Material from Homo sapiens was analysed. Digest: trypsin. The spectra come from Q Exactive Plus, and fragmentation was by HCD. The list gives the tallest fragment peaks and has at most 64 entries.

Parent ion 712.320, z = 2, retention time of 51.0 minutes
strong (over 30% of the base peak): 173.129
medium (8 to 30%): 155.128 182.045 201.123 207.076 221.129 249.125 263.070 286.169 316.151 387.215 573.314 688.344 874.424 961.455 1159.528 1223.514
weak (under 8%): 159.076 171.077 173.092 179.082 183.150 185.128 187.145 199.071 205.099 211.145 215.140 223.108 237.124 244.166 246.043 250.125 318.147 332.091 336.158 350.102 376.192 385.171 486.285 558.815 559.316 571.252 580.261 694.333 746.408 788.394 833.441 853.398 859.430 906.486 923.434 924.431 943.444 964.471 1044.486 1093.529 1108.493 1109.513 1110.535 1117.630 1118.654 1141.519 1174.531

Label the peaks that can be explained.
155.128: y1
173.129: a2
201.123: b2
263.070: int. DM[+15.9949]
286.169: y2
316.151: b3
332.091: int. DM[+15.9949]S-18
350.102: int. DM[+15.9949]S
387.215: y3
486.285: y4
573.314: y5
688.344: y6
874.424: y7
943.444: y8-18
961.455: y8
1044.486: y9-64
1108.493: y9
1159.528: y10-64
1223.514: y10

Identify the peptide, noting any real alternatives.
SIDM[+15.9949]SWDSVTMK[+8.0142]
Confidence: very strong

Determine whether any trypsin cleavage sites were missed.
None present.

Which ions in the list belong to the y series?
y1, y2, y3, y4, y5, y6, y7, y8, y9 and y10.

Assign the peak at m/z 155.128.
m/z 155.128 is due to y1, that is, the last residue (K), charge 1+.

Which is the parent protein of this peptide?
Poly(U)-binding-splicing factor PUF60 (PUF60, Q9UHX1), residues 157 to 168.